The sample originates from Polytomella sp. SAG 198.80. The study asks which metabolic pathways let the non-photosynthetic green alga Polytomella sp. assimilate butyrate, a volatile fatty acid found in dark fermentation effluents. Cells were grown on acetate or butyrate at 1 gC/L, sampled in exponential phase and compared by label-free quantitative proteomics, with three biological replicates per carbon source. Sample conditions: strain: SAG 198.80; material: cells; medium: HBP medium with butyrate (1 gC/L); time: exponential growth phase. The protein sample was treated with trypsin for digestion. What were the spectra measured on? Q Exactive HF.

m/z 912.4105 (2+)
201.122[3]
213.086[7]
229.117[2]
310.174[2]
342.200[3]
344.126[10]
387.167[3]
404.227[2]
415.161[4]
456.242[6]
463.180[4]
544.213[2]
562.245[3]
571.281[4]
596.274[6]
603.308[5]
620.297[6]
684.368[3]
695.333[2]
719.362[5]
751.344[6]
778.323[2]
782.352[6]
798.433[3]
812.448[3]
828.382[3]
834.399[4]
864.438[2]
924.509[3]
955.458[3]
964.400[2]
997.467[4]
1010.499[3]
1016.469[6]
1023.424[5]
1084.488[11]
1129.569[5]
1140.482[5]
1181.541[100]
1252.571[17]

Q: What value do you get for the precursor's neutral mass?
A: Take the m/z, subtract 1.00728, multiply what remains by 2, and you get 1822.806 Da.

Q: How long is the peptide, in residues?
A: It has 16 residues.

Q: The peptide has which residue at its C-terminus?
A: Lysine (K).

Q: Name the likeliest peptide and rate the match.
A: EVPDMAPSYDVSEWAK
Confidence: 99%

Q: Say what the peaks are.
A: a2 = 201.12, internal PD = 213.09, b2 = 229.12, internal PDM = 344.13, internal EWA = 387.17, y3 = 404.23, internal PDMA = 415.16, internal PSYD = 463.18, internal PSYDV = 562.25, y5 = 620.30, y6 = 719.36, y7 = 834.40, y8 = 997.47, y9 = 1084.49, y10 = 1181.54, y11 = 1252.57

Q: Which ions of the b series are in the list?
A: b2.